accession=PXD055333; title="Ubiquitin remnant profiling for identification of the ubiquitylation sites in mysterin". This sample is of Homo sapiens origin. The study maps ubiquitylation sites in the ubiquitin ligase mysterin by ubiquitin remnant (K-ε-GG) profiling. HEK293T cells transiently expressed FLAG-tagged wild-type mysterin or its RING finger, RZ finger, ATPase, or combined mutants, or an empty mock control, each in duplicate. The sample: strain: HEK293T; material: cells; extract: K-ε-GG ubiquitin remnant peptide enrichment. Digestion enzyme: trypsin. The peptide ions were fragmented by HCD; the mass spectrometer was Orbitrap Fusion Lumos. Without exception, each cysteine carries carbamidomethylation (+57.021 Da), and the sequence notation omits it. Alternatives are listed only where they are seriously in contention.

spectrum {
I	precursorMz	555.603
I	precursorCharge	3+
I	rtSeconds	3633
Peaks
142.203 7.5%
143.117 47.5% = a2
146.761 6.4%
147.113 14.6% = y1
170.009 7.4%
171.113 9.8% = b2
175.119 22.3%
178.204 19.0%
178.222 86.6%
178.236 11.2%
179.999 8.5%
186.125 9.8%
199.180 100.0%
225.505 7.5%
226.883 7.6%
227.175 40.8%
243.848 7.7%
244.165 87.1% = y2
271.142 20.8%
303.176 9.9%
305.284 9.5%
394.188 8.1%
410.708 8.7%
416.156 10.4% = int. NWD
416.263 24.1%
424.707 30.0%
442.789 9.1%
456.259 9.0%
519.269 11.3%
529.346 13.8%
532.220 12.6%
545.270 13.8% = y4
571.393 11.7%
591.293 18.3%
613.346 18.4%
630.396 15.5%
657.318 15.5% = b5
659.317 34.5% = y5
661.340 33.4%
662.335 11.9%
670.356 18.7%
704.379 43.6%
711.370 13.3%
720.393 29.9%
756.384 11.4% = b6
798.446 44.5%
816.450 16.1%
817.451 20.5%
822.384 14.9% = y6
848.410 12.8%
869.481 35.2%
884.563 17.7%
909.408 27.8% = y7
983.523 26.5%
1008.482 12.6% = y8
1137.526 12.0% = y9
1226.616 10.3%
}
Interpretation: GLDK[GG]EVSYNWDPK
Estimated probability: 0.99
Close rivals: nothing close
Formula: C74H109N19O25
Bonds covered: 9 of 12
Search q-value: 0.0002
From protein: Insulin receptor substrate 4 (IRS4, O14654)
Species: Homo sapiens
Order taken from the database: G1-L2, D3-K4, W10-D11